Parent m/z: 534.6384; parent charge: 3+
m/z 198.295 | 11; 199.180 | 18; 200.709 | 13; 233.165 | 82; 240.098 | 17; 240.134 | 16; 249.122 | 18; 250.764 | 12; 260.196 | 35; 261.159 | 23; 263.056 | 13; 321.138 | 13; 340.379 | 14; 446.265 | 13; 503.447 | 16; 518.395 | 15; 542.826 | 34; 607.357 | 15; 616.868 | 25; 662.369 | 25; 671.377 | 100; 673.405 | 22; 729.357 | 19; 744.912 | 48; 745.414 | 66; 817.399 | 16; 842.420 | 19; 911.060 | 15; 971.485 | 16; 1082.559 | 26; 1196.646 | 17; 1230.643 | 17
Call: LFEQANRIEQLLK (0.90)
Precursor mass error: -0.2 ppm | Matched intensity: 53% | Protein: Ribosome-binding factor A (rbfA, Q8KFT0) | Precursor neutral mass: 1600.893 Da | Stretches of unproven order: E3-Q4, A5-L11, L12-K13
Assigned peaks:
| m/z | ion |
|---|---|
| 233.17 | a2 |
| 260.20 | y2 |
| 261.16 | b2 |
| 542.83 | y9++ |
| 662.37 | y11-H2O++ |
| 671.38 | y11++ |
| 744.91 | y12++ |
| 745.41 | y12++ isotope |
| 842.42 | b7-NH3 |

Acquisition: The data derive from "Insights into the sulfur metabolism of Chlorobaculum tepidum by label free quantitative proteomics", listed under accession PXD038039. The analysed material came from Chlorobaculum tepidum TLS. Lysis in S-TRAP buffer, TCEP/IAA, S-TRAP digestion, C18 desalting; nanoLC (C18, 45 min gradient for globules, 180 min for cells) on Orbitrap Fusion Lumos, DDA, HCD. The sample: material: whole cell lysate; time: 40 hours post incubation. Proteins were cut into peptides with trypsin. Fragmented using HCD.